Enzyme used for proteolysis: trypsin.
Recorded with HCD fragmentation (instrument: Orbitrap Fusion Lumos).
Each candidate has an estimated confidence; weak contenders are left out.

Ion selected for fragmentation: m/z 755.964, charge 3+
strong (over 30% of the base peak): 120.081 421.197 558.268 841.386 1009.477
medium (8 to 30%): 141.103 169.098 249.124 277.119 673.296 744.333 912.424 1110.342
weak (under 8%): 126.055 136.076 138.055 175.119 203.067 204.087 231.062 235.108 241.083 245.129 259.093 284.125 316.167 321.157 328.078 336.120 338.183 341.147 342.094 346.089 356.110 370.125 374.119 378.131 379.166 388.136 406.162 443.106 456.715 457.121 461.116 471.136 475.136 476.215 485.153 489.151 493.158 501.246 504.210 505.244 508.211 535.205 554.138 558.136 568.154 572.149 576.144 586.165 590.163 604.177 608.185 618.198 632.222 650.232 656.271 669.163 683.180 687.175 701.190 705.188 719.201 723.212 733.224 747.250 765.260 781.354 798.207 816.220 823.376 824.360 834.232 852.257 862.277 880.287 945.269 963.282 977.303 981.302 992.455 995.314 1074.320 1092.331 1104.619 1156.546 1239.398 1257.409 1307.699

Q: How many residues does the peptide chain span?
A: 19 amino acid residues.

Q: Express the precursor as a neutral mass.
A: 2264.870 Da, i.e. (m/z − 1.00728) × 3.

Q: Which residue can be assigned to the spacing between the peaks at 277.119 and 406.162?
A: Taking the difference yields 129.043, in agreement with glutamate (E), residue mass 129.043.

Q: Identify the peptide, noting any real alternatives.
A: FEEEDDDDDFPAPADGYYR
Certainty: 99%
Other possibilities: none in contention

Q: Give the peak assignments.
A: 841.386 -> y7; 120.081 -> immonium F; 1009.477 -> y9; 558.268 -> y4; 421.197 -> y7++; 744.333 -> y6; 673.296 -> y5; 141.103 -> int. PA-CO; 912.424 -> y8; 169.098 -> int. PA; 277.119 -> b2; 1110.342 -> b9; 249.124 -> a2; 175.119 -> y1; 406.162 -> b3; 346.089 -> int. DDD; 284.125 -> int. PAD; 231.062 -> int. DD; 461.116 -> int. DDDD; 535.205 -> b4; 824.360 -> y7-NH3; 259.093 -> int. EE; 650.232 -> b5; 241.083 -> int. EE-H2O; 880.287 -> b7; 765.260 -> b6; 1092.331 -> b9-H2O; 321.157 -> y2-NH3; 356.110 -> int. EED-H2O; 136.076 -> immonium Y; 995.314 -> b8; 505.244 -> y9++; 338.183 -> y2; 504.210 -> int. PADGY; 456.715 -> y8++; 1257.409 -> b10; 374.119 -> int. EED; 977.303 -> b8-H2O; 747.250 -> b6-H2O; 341.147 -> int. PADG; 489.151 -> int. EEDD; 245.129 -> int. FP; 862.277 -> b7-H2O; 823.376 -> y7-H2O; 992.455 -> y9-NH3; 370.125 -> int. EEE-H2O; 501.246 -> y3; 203.067 -> int. DD-CO; 656.271 -> y5-NH3; 632.222 -> b5-H2O; 1239.398 -> b10-H2O; 475.136 -> int. EDDD; 493.158 -> int. DDDF; 378.131 -> int. DDF; 1156.546 -> y10; 336.120 -> int. DGY; 316.167 -> int. FPA; 388.136 -> int. EEE